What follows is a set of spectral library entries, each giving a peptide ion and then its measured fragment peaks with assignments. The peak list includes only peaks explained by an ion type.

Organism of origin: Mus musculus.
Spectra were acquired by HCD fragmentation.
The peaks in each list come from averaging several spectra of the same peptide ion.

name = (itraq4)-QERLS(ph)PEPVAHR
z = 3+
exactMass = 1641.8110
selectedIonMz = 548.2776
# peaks
pic 110.071 / 0.10 = imm(H)
pic 158.092 / 0.02 = y1-NH3
pic 175.118 / 0.21 = y1
pic 227.102 / 0.02 = int(PE)
pic 273.168 / 0.03 = b1
pic 279.659 / 0.10 = b3++
pic 290.171 / 0.10 = y5++
pic 312.178 / 0.02 = y2
pic 336.203 / 0.03 = b4++
pic 370.712 / 0.77 = b5-H3PO4++
pic 383.216 / 0.05 = y3
pic 419.237 / 0.04 = b6-H3PO4++
pic 419.700 / 0.03 = b5++
pic 482.280 / 0.02 = y4
pic 483.759 / 0.15 = b7-H3PO4++
pic 515.618 / 1.00 = p-H3PO4+++
pic 532.286 / 0.03 = b8-H3PO4++
pic 532.743 / 0.07 = b7++
pic 541.286 / 0.02 = b3-NH3
pic 542.276 / 0.02 = p-H2O+++
pic 542.603 / 0.03 = p-NH3+++
pic 542.944 / 0.01 = p-NH3+++ 13C
pic 562.309 / 0.02 = y5-NH3
pic 579.335 / 0.37 = y5
pic 581.823 / 0.02 = b9-H3PO4++
pic 617.338 / 0.04 = b10-H3PO4++
pic 636.841 / 0.03 = y11-H3PO4++
pic 690.367 / 0.02 = y6-H2O
pic 740.415 / 0.05 = b5-H3PO4
pic 805.429 / 0.32 = y7
pic 874.458 / 0.01 = y8-H3PO4
pic 1233.664 / 0.02 = b10-H3PO4
$$$$
Probability correct: 0.99

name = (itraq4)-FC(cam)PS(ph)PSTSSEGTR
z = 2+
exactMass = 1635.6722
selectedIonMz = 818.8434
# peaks
pic 145.107 / 0.16 = tag ion
pic 175.119 / 0.07 = y1
pic 264.183 / 0.07 = a1
pic 292.177 / 0.25 = b1
pic 333.187 / 0.13 = y3
pic 424.212 / 0.20 = a2
pic 452.208 / 0.45 = b2
pic 495.726 / 0.07 = y10-H3PO4++
pic 549.262 / 0.05 = b3
pic 618.282 / 0.31 = b4-H3PO4
pic 624.263 / 0.02 = y12-H3PO4++
pic 636.291 / 0.10 = y6
pic 737.337 / 0.06 = y7
pic 769.850 / 0.89 = p-H3PO4++
pic 824.371 / 0.04 = y8
pic 903.416 / 0.06 = b7-H3PO4
pic 921.425 / 0.51 = y9
pic 990.445 / 0.07 = b8-H3PO4
pic 1087.499 / 1.00 = y11-H3PO4
pic 1185.479 / 0.06 = y11
pic 1247.531 / 0.17 = y12-H3PO4
$$$$
Probability correct: 0.99